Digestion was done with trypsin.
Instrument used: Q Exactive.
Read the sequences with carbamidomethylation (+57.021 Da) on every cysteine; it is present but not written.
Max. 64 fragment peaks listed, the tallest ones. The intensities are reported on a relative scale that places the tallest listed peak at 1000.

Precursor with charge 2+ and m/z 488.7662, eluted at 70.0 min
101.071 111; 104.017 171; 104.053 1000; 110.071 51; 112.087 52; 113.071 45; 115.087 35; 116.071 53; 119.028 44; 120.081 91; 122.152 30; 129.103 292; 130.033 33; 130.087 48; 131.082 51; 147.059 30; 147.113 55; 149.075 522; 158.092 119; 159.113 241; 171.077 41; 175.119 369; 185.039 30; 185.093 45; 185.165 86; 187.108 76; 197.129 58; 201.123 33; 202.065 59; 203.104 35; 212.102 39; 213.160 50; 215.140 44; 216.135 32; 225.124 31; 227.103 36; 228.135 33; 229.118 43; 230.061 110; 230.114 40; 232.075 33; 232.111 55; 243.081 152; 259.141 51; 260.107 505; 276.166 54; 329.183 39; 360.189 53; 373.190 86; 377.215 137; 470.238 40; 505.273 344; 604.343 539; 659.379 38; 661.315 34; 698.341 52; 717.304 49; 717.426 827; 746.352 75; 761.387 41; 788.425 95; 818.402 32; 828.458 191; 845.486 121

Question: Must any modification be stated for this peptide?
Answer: No, none.

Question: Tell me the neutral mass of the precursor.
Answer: 975.518 Da, the result of (m/z minus 1.00728) times 2.

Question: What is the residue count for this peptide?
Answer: A total of 8 residues.

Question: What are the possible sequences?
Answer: MQLVQTTR
Est. probability: 99%
Not ruled out: -

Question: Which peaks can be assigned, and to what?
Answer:
175.119  y1
276.166  y2
377.215  y3
505.273  y4
604.343  y5
717.426  y6
845.486  y7
260.107  b2
373.190  b3
158.092  y1-NH3
259.141  y2-NH3
360.189  y3-NH3
828.458  y7-NH3
243.081  b2-NH3
232.111  a2
185.093  internal TT-H2O
185.165  internal LV-CO
203.104  internal TT
212.102  internal QT-H2O
213.160  internal LV
228.135  internal VQ
230.114  internal QT
329.183  internal VQT
101.071  imm. Q
104.053  imm. M
112.087  imm. R-NH3

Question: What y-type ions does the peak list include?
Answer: y1, y2, y3, y4, y5, y6 and y7.

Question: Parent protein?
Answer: Beta sliding clamp (dnaN, A0ABR4RHB0), residues 3 to 10.

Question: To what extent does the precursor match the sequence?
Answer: The computed m/z is 488.7659; the error is therefore +0.7 ppm.

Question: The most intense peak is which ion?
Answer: At m/z 104.053: imm. M, corresponding to the immonium ion of methionine.